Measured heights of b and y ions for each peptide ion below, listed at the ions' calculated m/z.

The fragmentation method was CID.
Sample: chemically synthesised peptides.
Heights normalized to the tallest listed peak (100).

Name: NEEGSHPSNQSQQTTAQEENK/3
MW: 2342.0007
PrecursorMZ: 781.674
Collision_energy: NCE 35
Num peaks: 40
244.093 10 b2
261.156 8 y2
324.153 2 y5^2
373.135 12 b3
376.154 1 b7^2
390.198 4 y3
430.157 2 b4
517.189 4 b5
519.241 20 y4
524.749 4 y9^2
540.721 9 b10^2
584.237 10 b11^2
588.778 6 y10^2
632.294 10 y11^2
647.299 31 y5
648.266 50 b12^2
654.248 17 b6
696.323 11 y12^2
712.295 78 b13^2
718.337 68 y6
796.861 8 y14^2
813.343 19 b15^2
819.384 61 y7
838.333 6 b8
845.387 29 y15^2
912.891 22 b17^2
920.432 100 y8
952.375 11 b9
957.433 3 y17^2
977.412 33 b18^2
985.944 48 y18^2
1041.933 51 b19^2
1048.491 54 y9
1050.465 93 y19^2
1080.434 17 b10
1167.466 10 b11
1176.549 12 y10
1263.581 4 y11
1295.525 10 b12
1423.583 2 b13

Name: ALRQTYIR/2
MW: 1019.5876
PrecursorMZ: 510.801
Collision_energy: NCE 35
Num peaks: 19
175.119 56 y1
185.128 9 b2
235.148 1 b4^2
276.661 1 y4^2
285.672 1 b5^2
288.203 10 y2
341.230 26 b3
367.203 4 b6^2
418.741 16 y6^2
423.745 3 b7^2
451.266 21 y3
469.288 8 b4
475.283 8 y7^2
552.314 37 y4
570.336 14 b5
680.373 78 y5
733.399 67 b6
836.474 1 y6
846.483 100 b7

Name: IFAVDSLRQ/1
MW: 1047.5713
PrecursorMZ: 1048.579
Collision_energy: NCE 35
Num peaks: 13
303.178 1 y2
332.197 2 b3
416.262 2 y3
431.265 2 b4
503.294 100 y4
546.292 3 b5
618.321 6 y5
633.324 4 b6
717.389 2 y6
746.408 4 b7
788.426 6 y7
902.509 81 b8
935.495 3 y8

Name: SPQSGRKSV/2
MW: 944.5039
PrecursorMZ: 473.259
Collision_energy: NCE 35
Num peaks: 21
185.092 7 b2
205.118 7 y2
245.161 3 y4^2
273.672 7 y5^2
307.156 1 b6^2
313.151 9 b3
333.213 9 y3
371.204 24 b7^2
381.217 40 y7^2
400.183 18 b4
414.720 91 b8^2
429.743 100 y8^2
457.204 4 b5
489.314 4 y4
546.336 21 y5
613.305 3 b6
633.368 71 y6
741.400 21 b7
761.426 29 y7
828.432 1 b8
858.479 1 y8

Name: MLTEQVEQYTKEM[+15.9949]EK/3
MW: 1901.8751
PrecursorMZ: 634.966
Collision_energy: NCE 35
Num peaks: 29
212.099 1 y3^2
245.132 4 b2
276.155 1 y2
346.180 1 b3
391.192 1 y6^2
423.191 1 y3
472.723 1 y7^2
475.222 1 b4
536.753 2 y8^2
552.233 1 y4
601.274 6 y9^2
603.281 1 b5
650.808 5 y10^2
676.332 1 b11^2
680.328 1 y5
702.349 1 b6
714.837 9 y11^2
779.359 13 y12^2
781.376 1 y6
814.371 1 b13^2
829.883 100 y13^2
886.425 16 y14^2
944.439 1 y7
959.450 1 b8
1072.498 1 y8
1122.514 1 b9
1201.541 1 y9
1223.561 1 b10
1300.609 1 y10